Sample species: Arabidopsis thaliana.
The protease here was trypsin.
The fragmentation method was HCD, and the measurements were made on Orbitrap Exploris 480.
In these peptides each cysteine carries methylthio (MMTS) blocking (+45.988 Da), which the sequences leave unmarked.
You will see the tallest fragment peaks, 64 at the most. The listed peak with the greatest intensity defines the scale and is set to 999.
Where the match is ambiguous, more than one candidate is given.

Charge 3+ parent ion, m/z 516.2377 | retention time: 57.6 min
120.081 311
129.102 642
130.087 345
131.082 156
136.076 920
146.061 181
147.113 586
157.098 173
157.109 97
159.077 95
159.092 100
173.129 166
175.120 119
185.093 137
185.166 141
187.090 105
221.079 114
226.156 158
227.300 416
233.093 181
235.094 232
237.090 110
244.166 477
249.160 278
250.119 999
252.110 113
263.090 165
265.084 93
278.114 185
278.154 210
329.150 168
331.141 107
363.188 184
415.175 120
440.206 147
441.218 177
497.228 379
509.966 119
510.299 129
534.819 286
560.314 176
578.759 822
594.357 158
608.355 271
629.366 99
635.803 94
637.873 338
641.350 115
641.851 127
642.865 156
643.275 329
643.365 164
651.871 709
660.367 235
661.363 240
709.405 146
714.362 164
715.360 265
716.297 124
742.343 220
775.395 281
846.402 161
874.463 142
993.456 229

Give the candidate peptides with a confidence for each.
- NYIYGGHVSN[Deamidated]YMK, probability 98%

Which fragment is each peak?
250.119  a2
136.076  Imm-Y
578.759  y10²⁺
129.102  y1-H2O
147.113  y1
497.228  y9²⁺
130.087  y1-NH3
643.275  y5
993.456  y9
742.343  y6
278.154  y2
278.114  b2
441.218  y3
440.206  y7²⁺
415.175  internal-YGGH
252.110  internal-GGH

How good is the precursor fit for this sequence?
theoretical_mz=516.2380; error=-0.6 ppm.

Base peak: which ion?
Peak at m/z 250.119, assigned a2: the first 2 residues (NY), charge 1+, minus CO.

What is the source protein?
Large ribosomal subunit protein uL18z (RPL5A, Q8LBI1), residues 196 to 208 (not unique: other genes encoding it, 6).

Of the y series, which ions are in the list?
y1, y2, y3, y5, y6, y7, y9 and y10.